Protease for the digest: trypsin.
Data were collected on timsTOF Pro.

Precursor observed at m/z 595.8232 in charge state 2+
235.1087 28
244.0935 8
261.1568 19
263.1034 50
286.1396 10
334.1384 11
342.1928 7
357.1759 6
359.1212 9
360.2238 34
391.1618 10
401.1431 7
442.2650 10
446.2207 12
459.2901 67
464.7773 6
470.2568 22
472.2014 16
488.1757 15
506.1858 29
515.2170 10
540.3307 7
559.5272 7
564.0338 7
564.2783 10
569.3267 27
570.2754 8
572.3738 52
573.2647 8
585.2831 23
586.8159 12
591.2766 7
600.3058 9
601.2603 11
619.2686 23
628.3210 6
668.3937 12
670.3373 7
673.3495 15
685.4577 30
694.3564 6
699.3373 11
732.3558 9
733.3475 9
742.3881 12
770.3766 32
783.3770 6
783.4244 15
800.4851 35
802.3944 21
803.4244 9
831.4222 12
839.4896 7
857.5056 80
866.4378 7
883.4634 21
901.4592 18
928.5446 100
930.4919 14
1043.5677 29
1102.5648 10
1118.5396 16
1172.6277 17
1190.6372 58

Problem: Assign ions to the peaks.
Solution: 235.1087 [a2], 244.0935 [internal DAG], 261.1568 [y2], 263.1034 [b2], 286.1396 [internal GDL], 334.1384 [b3], 357.1759 [internal AGDL], 359.1212 [internal DAGD], 360.2238 [y3], 391.1618 [b4], 442.2650 [y4-NH3], 459.2901 [y4], 464.7773 [y9 2+], 488.1757 [b5-H2O], 506.1858 [b5], 572.3738 [y5], 586.8159 [parent-H2O 2+], 591.2766 [a6], 601.2603 [b6-H2O], 619.2686 [b6], 685.4577 [y6], 732.3558 [b7], 800.4851 [y7], 803.4244 [a8], 831.4222 [b8], 839.4896 [y8-H2O], 857.5056 [y8], 928.5446 [y9], 930.4919 [b9], 1043.5677 [y10], 1190.6372 [parent]

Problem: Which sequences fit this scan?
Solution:
- FDAGDLIVVNK | 0.99

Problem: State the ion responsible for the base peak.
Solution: The m/z 928.5446 peak is y9, meaning the last 9 residues (AGDLIVVNK), charge 1+.